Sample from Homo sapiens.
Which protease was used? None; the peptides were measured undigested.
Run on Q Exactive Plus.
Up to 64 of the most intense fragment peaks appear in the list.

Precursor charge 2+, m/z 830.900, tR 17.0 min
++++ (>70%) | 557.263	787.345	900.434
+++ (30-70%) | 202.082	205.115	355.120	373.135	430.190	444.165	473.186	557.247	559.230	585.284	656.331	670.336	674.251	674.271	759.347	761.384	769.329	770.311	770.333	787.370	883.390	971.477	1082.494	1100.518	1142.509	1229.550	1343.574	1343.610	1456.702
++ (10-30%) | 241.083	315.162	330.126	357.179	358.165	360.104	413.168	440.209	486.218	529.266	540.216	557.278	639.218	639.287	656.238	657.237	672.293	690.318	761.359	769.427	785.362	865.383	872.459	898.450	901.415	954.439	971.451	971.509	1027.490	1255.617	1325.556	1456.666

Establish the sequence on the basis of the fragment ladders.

The precursor, m/z 830.900 with charge state 2+, has neutral mass 1659.785 Da.

From the C-terminus, the y series, with water plus one proton (19.018) as its origin:
y? 205.115: +186.097 = a gap consistent with W, or S + V
y? 690.318: +485.203 = residues left unassigned
y? 761.359: +71.041 = A
Subtracting the last y ion from MH+: 899.43 = residues left unassigned

b ions: N-terminus first, starting mass one proton (1.007):
b2 202.082: +201.075 = a gap consistent with N + S
b3 315.162: +113.080 = L/I
b4 430.190: +115.028 = D
b5 559.230: +129.040 = E
b6 674.271: +115.041 = D
b7 787.345: +113.074 = L/I
b8 900.434: +113.089 = L/I
b9 971.477: +71.043 = A
b10 1100.518: +129.041 = E
b11 1229.550: +129.032 = E
b12 1343.610: +114.060 = N
MH+ minus water minus the last b ion: 299.17 = a gap consistent with L/I + W

Joining the ladders at b 1343.610 and y 205.115: 113.08 = L/I

Partial sequence: [201.075]LDEDLLAEENL[186.097]. Read L as L or I.

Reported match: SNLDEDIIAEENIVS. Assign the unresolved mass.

- SN: calculated 201.075, observed 201.075
- VS: calculated 186.100, observed 186.097
Total: 1659.784 Da calculated, 1659.785 Da from the precursor.

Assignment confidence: near certain, 99%
Peak assignments: 205.115 [y2+], 690.318 [y6+], 761.359 [y7+], 202.082 [b2+], 315.162 [b3+], 430.190 [b4+], 559.230 [b5+], 674.271 [b6+], 787.345 [b7+], 900.434 [b8+], 971.477 [b9+], 1100.518 [b10+], 1229.550 [b11+], 1343.610 [b12+], 1456.666 [b13+], 413.168 [b4-NH3+], 657.237 [b6-NH3+], 769.329 [b7-H2O+], 770.311 [b7-NH3+], 883.390 [b8-NH3+], 954.439 [b9-NH3+], 1082.494 [b10-H2O+], 759.347 [a7+], 330.126 [internal AEE], 360.104 [internal DED], 373.135 [internal EEN], 473.186 [internal LDED], 486.218 [internal EENI]